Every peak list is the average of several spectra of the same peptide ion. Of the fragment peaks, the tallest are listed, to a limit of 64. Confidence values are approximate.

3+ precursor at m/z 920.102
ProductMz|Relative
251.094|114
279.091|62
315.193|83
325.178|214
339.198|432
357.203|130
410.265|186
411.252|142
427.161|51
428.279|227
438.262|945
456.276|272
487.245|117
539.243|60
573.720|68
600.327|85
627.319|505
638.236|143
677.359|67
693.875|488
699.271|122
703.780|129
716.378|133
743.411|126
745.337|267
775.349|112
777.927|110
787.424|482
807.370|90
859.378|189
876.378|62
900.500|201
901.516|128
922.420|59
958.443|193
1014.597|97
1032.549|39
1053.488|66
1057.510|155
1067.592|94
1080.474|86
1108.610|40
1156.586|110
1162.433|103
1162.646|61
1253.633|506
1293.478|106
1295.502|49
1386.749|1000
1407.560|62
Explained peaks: {"y6": 745.337, "y7": 859.378, "y8": 958.443, "y9": 1057.510, "y10": 1156.586, "y11": 1253.633, "y11^2": 627.319, "b2": 279.091, "b4": 539.243, "b5": 699.271, "b10": 1162.433, "b11": 1293.478, "a2": 251.094}
Best candidate: DYFLC[Carbamidomethyl]TGM[Oxidation]ASMLVPVVVNPGEEWK (60%); or DYFLC[Carbamidomethyl]TGMASM[Oxidation]LVPVVVNPGEEWK (25%)
The doubt is over which residue is modified.

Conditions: The biological material was derived from Zea mays. The method of fragmentation was CID.